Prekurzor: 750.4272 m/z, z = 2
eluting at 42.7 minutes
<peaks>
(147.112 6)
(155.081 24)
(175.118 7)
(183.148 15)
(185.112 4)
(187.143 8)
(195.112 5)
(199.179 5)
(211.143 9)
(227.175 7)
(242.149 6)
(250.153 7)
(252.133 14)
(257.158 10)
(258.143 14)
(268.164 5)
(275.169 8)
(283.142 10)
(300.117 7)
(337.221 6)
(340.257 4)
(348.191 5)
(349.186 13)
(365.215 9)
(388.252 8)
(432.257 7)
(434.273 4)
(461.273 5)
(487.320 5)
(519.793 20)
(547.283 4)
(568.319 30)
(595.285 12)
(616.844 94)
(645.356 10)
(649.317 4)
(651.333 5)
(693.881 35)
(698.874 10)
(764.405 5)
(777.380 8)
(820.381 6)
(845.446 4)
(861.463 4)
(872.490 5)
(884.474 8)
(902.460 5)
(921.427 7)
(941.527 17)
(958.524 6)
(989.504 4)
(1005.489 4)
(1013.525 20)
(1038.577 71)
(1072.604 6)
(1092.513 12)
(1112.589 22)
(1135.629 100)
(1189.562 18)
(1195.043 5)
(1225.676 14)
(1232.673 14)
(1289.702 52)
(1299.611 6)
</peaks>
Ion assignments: 147.112 (y1); 155.081 (internal PG); 183.148 (a2); 195.112 (internal PP); 211.143 (b2); 242.149 (internal LQ); 250.153 (b3-H2O); 252.133 (internal PGP); 257.158 (y2-H2O); 258.143 (y2-NH3); 268.164 (b3); 275.169 (y2); 337.221 (a4); 349.186 (internal PGPP); 365.215 (b4); 388.252 (y3); 487.320 (y4); 519.793 (y9++); 568.319 (y10++); 616.844 (y11++); 645.356 (y12++); 649.317 (internal PPPVEE); 651.333 (internal PPVEEV); 693.881 (y13++); 884.474 (b9); 941.527 (y8); 1013.525 (b10); 1038.577 (y9); 1112.589 (b11); 1135.629 (y10); 1225.676 (b12); 1232.673 (y11); 1289.702 (y12)
Putative IDs:
1. LPGPPPPVEEVLQK	0.99
Modified residues: none
Elemental formula: C70H114N16O20
Error: +0.2 ppm
Share of listed intensity explained: 77%
Backbone bonds with an ion: 11 of 13
Measured neutral mass: 1498.840 Da

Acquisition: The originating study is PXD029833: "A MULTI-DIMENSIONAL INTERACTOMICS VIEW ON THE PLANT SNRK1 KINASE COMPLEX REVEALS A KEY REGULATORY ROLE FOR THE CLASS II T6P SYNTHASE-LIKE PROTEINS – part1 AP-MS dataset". Species: Arabidopsis thaliana. The protease used was trypsin.